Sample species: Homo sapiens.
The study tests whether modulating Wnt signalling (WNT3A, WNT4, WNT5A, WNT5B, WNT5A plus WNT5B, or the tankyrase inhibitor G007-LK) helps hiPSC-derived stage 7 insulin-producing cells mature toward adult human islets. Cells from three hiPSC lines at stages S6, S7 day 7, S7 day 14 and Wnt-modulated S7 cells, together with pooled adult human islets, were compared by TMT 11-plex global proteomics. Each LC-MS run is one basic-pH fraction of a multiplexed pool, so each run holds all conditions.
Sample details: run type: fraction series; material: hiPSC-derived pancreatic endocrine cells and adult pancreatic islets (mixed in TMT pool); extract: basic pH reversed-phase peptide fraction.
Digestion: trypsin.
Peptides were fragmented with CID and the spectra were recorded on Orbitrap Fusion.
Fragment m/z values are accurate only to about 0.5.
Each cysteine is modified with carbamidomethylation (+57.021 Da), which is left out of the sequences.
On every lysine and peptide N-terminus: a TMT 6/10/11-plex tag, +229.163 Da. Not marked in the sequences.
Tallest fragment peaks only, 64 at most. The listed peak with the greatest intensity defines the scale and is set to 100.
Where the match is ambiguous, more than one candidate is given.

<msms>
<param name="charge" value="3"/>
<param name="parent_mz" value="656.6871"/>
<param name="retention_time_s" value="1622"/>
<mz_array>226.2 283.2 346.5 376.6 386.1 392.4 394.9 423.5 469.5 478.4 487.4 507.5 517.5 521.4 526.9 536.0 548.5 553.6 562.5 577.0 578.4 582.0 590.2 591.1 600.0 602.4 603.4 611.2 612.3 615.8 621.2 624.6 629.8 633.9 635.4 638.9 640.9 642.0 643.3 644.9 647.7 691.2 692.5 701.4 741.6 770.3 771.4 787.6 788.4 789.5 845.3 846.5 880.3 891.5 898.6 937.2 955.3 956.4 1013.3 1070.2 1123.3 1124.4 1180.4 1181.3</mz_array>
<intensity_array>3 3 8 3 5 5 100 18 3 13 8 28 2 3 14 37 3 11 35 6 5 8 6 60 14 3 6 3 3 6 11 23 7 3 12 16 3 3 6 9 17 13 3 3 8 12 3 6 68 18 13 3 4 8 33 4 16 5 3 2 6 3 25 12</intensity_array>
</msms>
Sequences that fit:
  AGEP[Oxidation]GLQGPAGP[Oxidation]P[Oxidation]GEK, probability 0.60
Matched peaks:
- y5++, 394.9
- y5, 788.4
- b11++, 591.1
- y9++, 536.0
- b10++, 562.5
- b7, 898.6
- y8++, 507.5
- b11, 1180.4
- y5 13C, 789.5
- y6++, 423.5
- b8, 955.3
- y10++ or b4, 600.0
- b9++ or y9-H2O++, 526.9
- b8++, 478.4
- y6, 845.3
- b11 13C, 1181.3
- b6, 770.3
- b4-H2O or b11-H2O++, 582.0
- b3 or y2-H2O, 487.4
- b10, 1123.3
- b8 13C, 956.4
- b7-H2O, 880.3
- y6 13C, 846.5
- b10 13C, 1124.4
- b6 13C, 771.4